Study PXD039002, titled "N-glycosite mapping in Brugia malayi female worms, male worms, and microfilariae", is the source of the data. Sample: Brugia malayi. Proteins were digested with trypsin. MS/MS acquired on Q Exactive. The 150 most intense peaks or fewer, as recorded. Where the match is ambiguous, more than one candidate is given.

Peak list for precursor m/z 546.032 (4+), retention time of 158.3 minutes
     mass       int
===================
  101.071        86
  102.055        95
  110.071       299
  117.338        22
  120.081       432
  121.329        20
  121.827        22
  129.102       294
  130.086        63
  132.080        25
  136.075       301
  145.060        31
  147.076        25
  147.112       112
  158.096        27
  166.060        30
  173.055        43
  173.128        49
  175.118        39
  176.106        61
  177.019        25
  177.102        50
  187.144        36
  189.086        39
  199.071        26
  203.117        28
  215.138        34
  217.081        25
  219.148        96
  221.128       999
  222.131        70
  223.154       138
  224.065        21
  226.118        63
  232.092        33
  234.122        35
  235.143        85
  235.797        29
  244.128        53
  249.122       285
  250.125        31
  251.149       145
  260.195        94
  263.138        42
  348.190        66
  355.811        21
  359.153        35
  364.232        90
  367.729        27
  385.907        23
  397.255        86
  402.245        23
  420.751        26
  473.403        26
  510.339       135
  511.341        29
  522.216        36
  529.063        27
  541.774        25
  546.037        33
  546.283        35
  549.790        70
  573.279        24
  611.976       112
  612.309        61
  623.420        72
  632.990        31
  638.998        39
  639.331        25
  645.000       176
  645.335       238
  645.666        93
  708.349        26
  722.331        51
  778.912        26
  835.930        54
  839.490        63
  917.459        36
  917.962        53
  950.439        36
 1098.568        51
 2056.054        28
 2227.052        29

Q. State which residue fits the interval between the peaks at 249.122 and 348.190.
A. The distance between the peaks is 99.068, which fits the residue mass of valine (V), 99.068.

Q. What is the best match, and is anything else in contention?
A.
1. TFVYDKDTIDGSSEILHIK	0.99

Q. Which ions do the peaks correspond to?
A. 221.128 (a2), 120.081 (immonium F), 136.075 (immonium Y), 110.071 (immonium H), 129.102 (y1-H2O), 249.122 (b2), 645.335 (y17+++ iso1), 645.000 (y17+++), 251.149 (int(LH)), 223.154 (int(LH-CO)), 510.339 (y4), 147.112 (y1), 611.976 (y16+++), 102.055 (immonium E), 260.195 (y2), 645.666 (y17+++ iso2), 364.232 (int(ILH)), 397.255 (y3), 235.143 (int(VY-CO)), 623.420 (y5), 222.131 (a2 iso1), 549.790 (y10++), 348.190 (b3), 130.086 (y1-NH3), 839.490 (y7), 612.309 (y16+++ iso1), 835.930 (y15++), 244.128 (int(DK)), 917.962 (y16++ iso1), 1098.568 (y10), 173.055 (int(DG)), 263.138 (int(VY)), 189.086 (int(DT-CO)), 917.459 (y16++), 522.216 (int(YDKD)), 187.144 (int(TI-CO)), 359.153 (int(DKD)), 215.138 (int(TI)), 232.092 (int(GSS)), 145.060 (int(GS)), 250.125 (b2 iso1), 511.341 (y4 iso1), 367.729 (y6-H2O++), 199.071 (int(DT-H2O)), 541.774 (precursor-NH3++++), 217.081 (int(DT))

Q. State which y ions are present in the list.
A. y1, y2, y3, y4, y5, y7, y10, y15, y16 and y17.